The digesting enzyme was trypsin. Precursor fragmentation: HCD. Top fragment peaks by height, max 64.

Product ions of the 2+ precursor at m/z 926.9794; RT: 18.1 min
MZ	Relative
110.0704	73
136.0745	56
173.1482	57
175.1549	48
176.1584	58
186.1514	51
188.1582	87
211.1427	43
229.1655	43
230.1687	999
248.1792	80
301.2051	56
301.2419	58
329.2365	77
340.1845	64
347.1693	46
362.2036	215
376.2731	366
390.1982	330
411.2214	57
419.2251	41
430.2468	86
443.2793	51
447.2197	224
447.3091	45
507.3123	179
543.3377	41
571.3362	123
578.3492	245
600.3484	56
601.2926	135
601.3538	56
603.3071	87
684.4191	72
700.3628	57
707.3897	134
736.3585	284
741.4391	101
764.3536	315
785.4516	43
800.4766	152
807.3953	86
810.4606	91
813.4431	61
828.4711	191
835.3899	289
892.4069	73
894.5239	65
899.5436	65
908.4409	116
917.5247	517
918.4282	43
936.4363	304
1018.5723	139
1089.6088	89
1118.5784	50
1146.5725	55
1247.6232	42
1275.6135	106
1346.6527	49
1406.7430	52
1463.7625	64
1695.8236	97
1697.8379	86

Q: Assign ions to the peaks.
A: 376.2731 is y1; 507.3123 is y2; 578.3492 is y3; 707.3897 is y4; 917.5247 is y6; 1018.5723 is y7; 1089.6088 is y8; 1406.7430 is y11; 1463.7625 is y12; 390.1982 is b1; 447.2197 is b2; 601.2926 is b4; 764.3536 is b5; 835.3899 is b6; 936.4363 is b7; 1146.5725 is b9; 1275.6135 is b10; 1346.6527 is b11; 918.4282 is b7-H2O; 362.2036 is a1; 419.2251 is a2; 736.3585 is a5; 807.3953 is a6; 908.4409 is a7; 1118.5784 is a9; 1247.6232 is a10; 211.1427 is internal PL; 340.1845 is internal PLE; 411.2214 is internal PLEA; 136.0745 is imm(Y); 230.1687 is intact tag

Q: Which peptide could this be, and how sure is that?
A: {"[TMT6plex]-C[Carbamidomethyl]GPGYATPLEAMK[TMT6plex]": "confident"}